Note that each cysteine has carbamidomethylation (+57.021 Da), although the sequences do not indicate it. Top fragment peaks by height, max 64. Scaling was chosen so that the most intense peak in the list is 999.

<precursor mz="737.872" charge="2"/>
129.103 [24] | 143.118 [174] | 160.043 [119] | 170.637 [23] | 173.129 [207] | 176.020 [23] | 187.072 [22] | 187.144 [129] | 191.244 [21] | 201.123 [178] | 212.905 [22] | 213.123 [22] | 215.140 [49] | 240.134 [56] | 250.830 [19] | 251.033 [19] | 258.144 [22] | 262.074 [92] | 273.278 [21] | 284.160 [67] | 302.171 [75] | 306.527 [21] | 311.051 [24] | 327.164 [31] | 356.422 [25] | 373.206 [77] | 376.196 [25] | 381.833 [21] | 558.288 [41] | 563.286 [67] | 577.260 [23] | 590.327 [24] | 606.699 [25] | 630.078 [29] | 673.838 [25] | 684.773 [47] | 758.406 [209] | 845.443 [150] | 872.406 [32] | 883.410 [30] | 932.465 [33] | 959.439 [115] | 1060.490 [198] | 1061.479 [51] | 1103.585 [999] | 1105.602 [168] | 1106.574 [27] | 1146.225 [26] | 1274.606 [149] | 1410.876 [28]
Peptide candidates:
- TVTITSNAEGQPT[+27.9949]K | 90%
Monoisotopic mass: 1473.7311 Da | Organism: Flavobacterium johnsoniae
Assignments: 173.129 -> a2 | 1060.490 -> y10 | 201.123 -> b2 | 1274.606 -> y12 | 959.439 -> y9 | 373.206 -> y3 | 302.171 -> b3 | 284.160 -> b3-H2O | 558.288 -> y5 | 872.406 -> y8 | 129.103 -> y1-H2O | 258.144 -> y2-H2O

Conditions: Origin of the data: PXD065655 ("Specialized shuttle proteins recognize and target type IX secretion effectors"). Derived from Flavobacterium johnsoniae. Digest: trypsin. Data acquired on Q Exactive Plus. Processing: isotope clusters collapsed and converted to charge 1; other peaks left as measured.